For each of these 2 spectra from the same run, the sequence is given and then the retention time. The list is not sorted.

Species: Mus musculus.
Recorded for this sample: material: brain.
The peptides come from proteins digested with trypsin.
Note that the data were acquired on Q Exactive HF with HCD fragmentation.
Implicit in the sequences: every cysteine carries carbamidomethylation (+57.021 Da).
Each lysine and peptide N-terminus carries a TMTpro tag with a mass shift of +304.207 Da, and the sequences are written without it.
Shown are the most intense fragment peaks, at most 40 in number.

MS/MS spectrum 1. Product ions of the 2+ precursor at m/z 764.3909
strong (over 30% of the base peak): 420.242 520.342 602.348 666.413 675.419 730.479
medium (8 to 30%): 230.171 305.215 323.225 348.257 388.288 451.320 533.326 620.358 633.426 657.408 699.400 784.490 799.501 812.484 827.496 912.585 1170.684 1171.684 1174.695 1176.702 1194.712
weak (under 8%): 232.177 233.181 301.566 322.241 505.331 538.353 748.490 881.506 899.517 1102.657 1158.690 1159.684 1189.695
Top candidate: DLS[Phospho]PIS[Phospho]K [high]
Identified fragments: 420.24 is b1 | 602.35 is b3-H3PO4 | 730.48 is y4-H3PO4 | 520.34 is y2-H3PO4 | 305.22 is whole tag | 451.32 is y1 | 533.33 is b2 | 812.48 is b5-H3PO4 | 699.40 is b4-H3PO4 | 633.43 is y3-H3PO4 | 505.33 is a2
RT (min): 71.4

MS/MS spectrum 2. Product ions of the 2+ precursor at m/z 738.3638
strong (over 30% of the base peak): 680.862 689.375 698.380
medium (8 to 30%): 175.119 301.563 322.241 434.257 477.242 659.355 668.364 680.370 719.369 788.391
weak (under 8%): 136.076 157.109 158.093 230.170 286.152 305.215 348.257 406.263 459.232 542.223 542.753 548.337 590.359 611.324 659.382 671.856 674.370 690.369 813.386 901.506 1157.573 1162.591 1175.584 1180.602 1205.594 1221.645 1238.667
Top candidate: ERS[Phospho]LESSQR [high]
Identified fragments: 689.38 is precursor-H3PO4^2 | 175.12 is y1 | 477.24 is y4 | 788.39 is y7-H3PO4 | 434.26 is b1 | 719.37 is y6 | 158.09 is y1-NH3 | 901.51 is b5-H3PO4 | 305.22 is whole tag | 459.23 is y4-H2O | 286.15 is y2-NH3 | 659.38 is b3-H3PO4 | 590.36 is b2 | 157.11 is y1-H2O | 406.26 is a1
RT (min): 11.2